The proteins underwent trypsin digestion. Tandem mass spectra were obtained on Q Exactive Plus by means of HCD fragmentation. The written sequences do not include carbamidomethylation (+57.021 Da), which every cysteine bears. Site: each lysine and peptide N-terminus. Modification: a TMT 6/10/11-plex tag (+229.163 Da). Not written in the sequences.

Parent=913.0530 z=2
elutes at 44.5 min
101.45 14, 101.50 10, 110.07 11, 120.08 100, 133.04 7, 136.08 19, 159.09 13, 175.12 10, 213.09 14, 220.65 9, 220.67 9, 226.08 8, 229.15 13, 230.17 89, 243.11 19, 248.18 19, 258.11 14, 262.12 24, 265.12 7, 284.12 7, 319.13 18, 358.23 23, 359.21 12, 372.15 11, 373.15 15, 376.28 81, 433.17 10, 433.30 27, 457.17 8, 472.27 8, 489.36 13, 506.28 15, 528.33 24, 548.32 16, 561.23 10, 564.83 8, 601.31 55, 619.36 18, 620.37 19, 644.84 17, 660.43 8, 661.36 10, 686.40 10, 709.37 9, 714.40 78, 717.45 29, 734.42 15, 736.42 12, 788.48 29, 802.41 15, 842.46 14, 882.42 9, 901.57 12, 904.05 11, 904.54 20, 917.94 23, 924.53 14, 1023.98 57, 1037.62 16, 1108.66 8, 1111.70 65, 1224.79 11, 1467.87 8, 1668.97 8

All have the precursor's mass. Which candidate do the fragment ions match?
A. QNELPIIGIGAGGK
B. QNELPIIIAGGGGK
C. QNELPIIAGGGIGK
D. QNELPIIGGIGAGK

Option: C; peptide: QNELPIIAGGGIGK.

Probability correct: 0.99
Assignments: 230.17 intact tag | 376.28 y1 | 714.40 b4 | 1111.70 y10 | 601.31 b3 | 788.48 y7 | 717.45 y6 | 433.30 y2 | 358.23 b1 | 904.54 p-NH3 2+ | 243.11 AGGG internal | 1037.62 b7 | 924.53 b6 | 901.57 y8 | 904.05 p-H2O 2+ | 1224.79 y11 | 686.40 a4 | 660.43 y5 | 472.27 b2 | 1108.66 b8 | 1467.87 y13